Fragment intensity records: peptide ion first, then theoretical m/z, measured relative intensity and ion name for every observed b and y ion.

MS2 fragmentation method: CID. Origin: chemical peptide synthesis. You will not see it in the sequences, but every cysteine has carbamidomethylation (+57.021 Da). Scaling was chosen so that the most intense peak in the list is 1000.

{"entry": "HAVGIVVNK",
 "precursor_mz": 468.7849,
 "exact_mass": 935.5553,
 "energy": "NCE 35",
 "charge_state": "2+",
 "mass_to_charge": [147.113, 209.103, 261.156, 308.172, 360.224, 365.193, 459.293, 478.277, 572.377, 577.346, 629.398, 676.414, 728.466, 790.457, 799.504],
 "I": [40, 730, 220, 160, 140, 40, 250, 140, 40, 350, 530, 330, 1000, 120, 360],
 "assignment": ["y1", "b2", "y2", "b3", "y3", "b4", "y4", "b5", "y5", "b6", "y6", "b7", "y7", "b8", "y8"]}

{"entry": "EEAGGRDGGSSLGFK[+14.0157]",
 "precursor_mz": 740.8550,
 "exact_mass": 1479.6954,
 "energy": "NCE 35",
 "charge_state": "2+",
 "mass_to_charge": [308.197, 330.130, 365.218, 458.691, 478.302, 547.783, 565.334, 576.294, 587.260, 600.274, 611.812, 652.366, 676.334, 709.388, 715.301, 766.409, 829.344, 881.436, 916.375, 1116.492, 1173.513, 1320.582],
 "I": [30, 10, 70, 10, 40, 20, 40, 40, 10, 100, 510, 30, 310, 80, 740, 1000, 10, 170, 20, 50, 50, 80],
 "assignment": ["y2", "b3", "y3", "b10 2+", "y4", "y11 2+", "y5", "y12 2+", "b13 2+", "b6", "y13 2+", "y6", "y14 2+", "y7", "b7", "y8", "b9", "y9", "b10", "b12", "b13", "b14"]}

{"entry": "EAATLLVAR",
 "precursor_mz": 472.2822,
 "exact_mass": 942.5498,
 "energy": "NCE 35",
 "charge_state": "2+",
 "mass_to_charge": [175.119, 201.087, 229.658, 246.156, 272.124, 286.200, 336.724, 345.224, 372.242, 373.172, 458.309, 486.256, 571.393, 599.340, 672.440, 698.408, 743.477, 769.445],
 "I": [90, 30, 20, 880, 20, 10, 130, 890, 50, 40, 1000, 50, 440, 60, 130, 40, 110, 20],
 "assignment": ["y1", "b2", "y4 2+", "y2", "b3", "y5 2+", "y6 2+", "y3", "y7 2+", "b4", "y4", "b5", "y5", "b6", "y6", "b7", "y7", "b8"]}

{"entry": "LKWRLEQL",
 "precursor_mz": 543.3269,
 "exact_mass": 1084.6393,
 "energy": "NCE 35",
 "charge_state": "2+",
 "mass_to_charge": [242.186, 260.160, 389.203, 413.750, 422.737, 428.266, 477.780, 486.785, 502.287, 584.367, 658.388, 697.451, 826.493, 844.468, 954.552, 972.562],
 "I": [310, 150, 20, 50, 20, 110, 780, 570, 30, 60, 120, 70, 320, 1000, 130, 20],
 "assignment": ["b2", "y2", "y3", "b6 2+", "y6 2+", "b3", "b7 2+", "y7 2+", "y4", "b4", "y5", "b5", "b6", "y6", "b7", "y7"]}

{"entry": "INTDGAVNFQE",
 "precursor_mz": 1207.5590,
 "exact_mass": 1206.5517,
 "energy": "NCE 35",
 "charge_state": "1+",
 "mass_to_charge": [423.187, 444.209, 537.230, 572.267, 636.299, 671.336, 707.336, 764.357, 785.379, 879.384, 932.447, 980.432, 1060.506, 1094.475],
 "I": [30, 60, 100, 70, 260, 220, 40, 260, 340, 140, 760, 320, 1000, 70],
 "assignment": ["y3", "b4", "y4", "b6", "y5", "b7", "y6", "y7", "b8", "y8", "b9", "y9", "b10", "y10"]}

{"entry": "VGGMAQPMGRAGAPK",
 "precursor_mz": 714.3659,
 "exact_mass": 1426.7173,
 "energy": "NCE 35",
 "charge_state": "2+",
 "mass_to_charge": [244.166, 315.203, 345.159, 372.224, 416.196, 443.261, 506.771, 542.290, 544.255, 557.268, 592.787, 599.362, 607.810, 636.321, 641.308, 656.384, 664.832, 772.348, 787.424, 884.477, 985.471, 1012.536, 1056.508, 1083.573, 1113.529, 1184.566],
 "I": [110, 20, 10, 20, 40, 50, 10, 70, 100, 10, 40, 40, 40, 110, 50, 120, 120, 30, 40, 1000, 60, 120, 30, 80, 40, 420],
 "assignment": ["y2", "y3", "b4", "y4", "b5", "y5", "y10 2+", "y11 2+", "b6", "b12 2+", "b13 2+", "y6", "y12 2+", "y13 2+", "b7", "y7", "y14 2+", "b8", "y8", "y9", "b10", "y10", "b11", "y11", "b12", "b13"]}

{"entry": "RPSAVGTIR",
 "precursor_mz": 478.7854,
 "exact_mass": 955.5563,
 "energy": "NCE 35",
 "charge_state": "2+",
 "mass_to_charge": [175.119, 254.161, 288.203, 335.188, 389.251, 391.730, 400.735, 412.230, 446.272, 511.299, 545.341, 568.320, 616.378, 669.368, 703.410, 782.452, 800.462],
 "I": [390, 102, 68, 34, 34, 68, 424, 68, 322, 85, 51, 85, 85, 322, 119, 407, 1000],
 "assignment": ["y1", "b2", "y2", "b7 2+", "y3", "b8 2+", "y8 2+", "b4", "y4", "b5", "y5", "b6", "y6", "b7", "y7", "b8", "y8"]}

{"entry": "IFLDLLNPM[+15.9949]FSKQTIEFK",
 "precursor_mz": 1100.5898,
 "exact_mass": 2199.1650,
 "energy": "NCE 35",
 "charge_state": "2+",
 "mass_to_charge": [423.224, 489.271, 602.355, 637.356, 686.352, 715.439, 765.414, 829.482, 856.458, 893.509, 913.971, 970.514, 980.541, 1073.570, 1127.609, 1307.670, 1371.698, 1485.741, 1598.825, 1777.956, 1906.998],
 "I": [95, 143, 190, 95, 48, 143, 95, 190, 190, 48, 95, 95, 95, 48, 95, 476, 1000, 476, 143, 143, 143],
 "assignment": ["y3", "b4", "b5", "y5", "y11 2+", "b6", "y6", "b7", "y14 2+", "y7", "y15 2+", "y16 2+", "y8", "b9", "y9", "b11", "y11", "y12", "y13", "b15", "b16"]}

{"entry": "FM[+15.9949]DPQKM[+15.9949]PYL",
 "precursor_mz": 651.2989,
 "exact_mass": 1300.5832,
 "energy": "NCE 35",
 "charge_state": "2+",
 "mass_to_charge": [295.165, 392.218, 410.138, 446.733, 455.694, 504.247, 539.253, 577.765, 585.752, 635.249, 667.348, 763.344, 892.460, 910.380, 1007.487, 1170.496],
 "I": [180, 860, 250, 50, 40, 140, 340, 80, 1000, 120, 90, 380, 690, 1000, 240, 10],
 "assignment": ["y2", "y3", "b3", "y7 2+", "b7 2+", "y8 2+", "y4", "y9 2+", "b9 2+", "b5", "y5", "b6", "y7", "b7", "y8", "b9"]}

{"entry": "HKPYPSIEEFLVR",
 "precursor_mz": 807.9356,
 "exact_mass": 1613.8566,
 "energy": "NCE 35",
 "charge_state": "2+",
 "mass_to_charge": [266.161, 526.277, 534.340, 545.301, 663.382, 675.359, 739.406, 1089.594, 1252.657, 1349.710],
 "I": [110, 20, 20, 20, 10, 20, 220, 90, 20, 1000],
 "assignment": ["b2", "b4", "y4", "y9 2+", "y5", "y11 2+", "y12 2+", "y9", "y10", "y11"]}